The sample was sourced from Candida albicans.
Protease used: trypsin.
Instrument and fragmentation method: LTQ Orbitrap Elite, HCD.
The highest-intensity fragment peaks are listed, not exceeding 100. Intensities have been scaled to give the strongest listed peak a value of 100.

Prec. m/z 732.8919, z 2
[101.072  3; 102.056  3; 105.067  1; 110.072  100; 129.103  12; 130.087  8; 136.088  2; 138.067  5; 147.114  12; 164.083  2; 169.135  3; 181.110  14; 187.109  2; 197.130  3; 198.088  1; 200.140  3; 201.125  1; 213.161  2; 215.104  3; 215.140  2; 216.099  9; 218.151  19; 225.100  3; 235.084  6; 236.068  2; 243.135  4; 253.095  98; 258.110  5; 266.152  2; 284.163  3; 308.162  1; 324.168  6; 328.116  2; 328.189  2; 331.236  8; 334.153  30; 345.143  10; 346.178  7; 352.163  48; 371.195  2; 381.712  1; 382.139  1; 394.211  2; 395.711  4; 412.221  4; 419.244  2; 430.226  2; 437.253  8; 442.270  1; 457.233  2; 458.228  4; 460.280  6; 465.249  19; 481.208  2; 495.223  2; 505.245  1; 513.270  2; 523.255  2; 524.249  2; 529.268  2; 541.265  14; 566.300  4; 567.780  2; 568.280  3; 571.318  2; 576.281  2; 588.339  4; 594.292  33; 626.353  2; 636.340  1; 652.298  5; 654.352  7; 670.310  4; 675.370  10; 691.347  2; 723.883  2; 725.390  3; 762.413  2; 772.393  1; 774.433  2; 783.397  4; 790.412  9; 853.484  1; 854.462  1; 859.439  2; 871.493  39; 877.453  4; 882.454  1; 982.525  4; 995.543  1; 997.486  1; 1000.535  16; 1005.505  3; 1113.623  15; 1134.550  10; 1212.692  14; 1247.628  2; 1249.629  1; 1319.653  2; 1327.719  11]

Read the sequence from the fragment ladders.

Precursor record: m/z 732.8919 | charge 2+ | neutral mass 1463.769 Da.

Here is the y series, read from the C-terminus and starting from water plus a proton (19.018):
y1 147.114: +128.096 = K
y2 218.151: +71.037 = A
y3 331.236: +113.085 = L/I
y4 460.280: +129.044 = E
y5 588.339: +128.059 = Q
y6 675.370: +87.031 = S
y7 774.433: +99.063 = V
y8 871.493: +97.060 = P
y9 1000.535: +129.042 = E
y10 1113.623: +113.088 = L/I
y11 1212.692: +99.069 = V
y12 1327.719: +115.027 = D
From: last y ion; to: whole peptide (MH+); difference: 137.06 = H

Reading from the N-terminal end, the b series starts at a proton (1.007):
b2 253.095: +252.088 = maybe D + H; order not shown
b3 352.163: +99.068 = V
b4 465.249: +113.086 = L/I
b5 594.292: +129.043 = E
b6 691.347: +97.055 = P
b7 790.412: +99.065 = V
b8 877.453: +87.041 = S
b9 1005.505: +128.052 = Q
b10 1134.550: +129.045 = E
b11 1247.628: +113.078 = L/I
The gap from the last b ion to the whole peptide (MH+, less water) is 199.14, which corresponds to maybe A + K; order not shown

Matched peptide: HDVIEPVSQEIAK. Calculated mass: 1463.762 Da. The masses do not tell L from I, so that choice is not read from the ladders.

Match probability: 0.99
Ion assignments:
101.072 immonium Q
102.056 immonium E
110.072 immonium H
129.103 y1-H2O+
130.087 y1-NH3+
147.114 y1+
169.135 internal PV-CO
187.109 internal VS
197.130 internal PV
198.088 internal SQ-H2O
200.140 y2-H2O+
201.125 y2-NH3+
213.161 internal VI
215.104 internal DV
215.140 internal IE-CO
216.099 internal SQ
218.151 y2+
225.100 a2+
235.084 b2-H2O+
243.135 internal IE
253.095 b2+
258.110 internal QE
266.152 internal PVS-H2O
284.163 internal PVS
324.168 a3+
328.189 internal DVI
331.236 y3+
334.153 b3-H2O+
345.143 internal SQE
346.178 b6++
352.163 b3+
371.195 internal QEI
395.711 b7++
412.221 internal PVSQ
430.226 b8-H2O++
437.253 a4+
442.270 y4-H2O+
457.233 internal DVIE
458.228 internal SQEI
460.280 y4+
465.249 b4+
541.265 internal PVSQE
566.300 a5+
567.780 b10++
571.318 y5-NH3+
576.281 b5-H2O+
588.339 y5+
594.292 b5+
654.352 internal PVSQEI
675.370 y6+
691.347 b6+
723.883 prec-H2O++
774.433 y7+
790.412 b7+
853.484 y8-H2O+
854.462 y8-NH3+
859.439 b8-H2O+
871.493 y8+
877.453 b8+
982.525 y9-H2O+
1000.535 y9+
1005.505 b9+
1113.623 y10+
1134.550 b10+
1212.692 y11+
1247.628 b11+
1327.719 y12+